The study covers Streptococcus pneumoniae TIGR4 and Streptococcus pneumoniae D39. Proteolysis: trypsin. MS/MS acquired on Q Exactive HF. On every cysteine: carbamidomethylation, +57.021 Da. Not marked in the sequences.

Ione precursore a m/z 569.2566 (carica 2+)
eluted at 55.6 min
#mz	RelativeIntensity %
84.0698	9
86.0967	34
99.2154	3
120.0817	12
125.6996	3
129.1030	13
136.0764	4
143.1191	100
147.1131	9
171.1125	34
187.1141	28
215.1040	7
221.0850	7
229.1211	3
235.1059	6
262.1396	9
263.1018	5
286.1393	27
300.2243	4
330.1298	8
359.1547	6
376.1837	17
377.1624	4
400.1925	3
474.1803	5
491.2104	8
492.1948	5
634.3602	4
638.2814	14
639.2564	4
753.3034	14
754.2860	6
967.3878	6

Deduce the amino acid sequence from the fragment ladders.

With m/z 569.2566 and charge 2+, the precursor has a neutral mass of 1136.499 Da.

y series read C-terminus first; origin at water plus a proton (19.018):
y1 147.1131: +128.0953 = K
y2 262.1396: +115.0265 = D
y3 376.1837: +114.0441 = N
y4 491.2104: +115.0267 = D
y5 638.2814: +147.0710 = F
y6 753.3034: +115.0220 = D
y8 967.3878: +214.0844 = a gap that may be D + V (this step gives no order)
Between the last y ion and the whole peptide (MH+): 170.12 = a gap that may be A + V, or G + L/I (this step gives no order)

The b series goes from the N-terminus, and its starting value is a proton (1.007):
b2 171.1125: +170.1052 = a gap that may be A + V, or G + L/I (this step gives no order)
b3 286.1393: +115.0268 = D

From b 286.1393, y 753.3034 and the neutral mass: 99.07 = V

Partial sequence: [gap 170.1052]DVDFDNDK.

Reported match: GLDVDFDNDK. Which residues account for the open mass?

170.1052 = GL (calculated 170.106)
The peptide's calculated mass is 1136.499 Da.

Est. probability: 0.99
Fragment assignments:
86.0967: L/I immonium
120.0817: F immonium
129.1030: y1-H2O
143.1191: a2
147.1131: y1
171.1125: b2
215.1040: int. DV
235.1059: int. DF-CO
262.1396: y2
263.1018: int. DF
286.1393: b3
330.1298: int. DVD
359.1547: y3-NH3
376.1837: y3
377.1624: y6 2+
474.1803: y4-NH3
491.2104: y4
638.2814: y5
753.3034: y6
967.3878: y8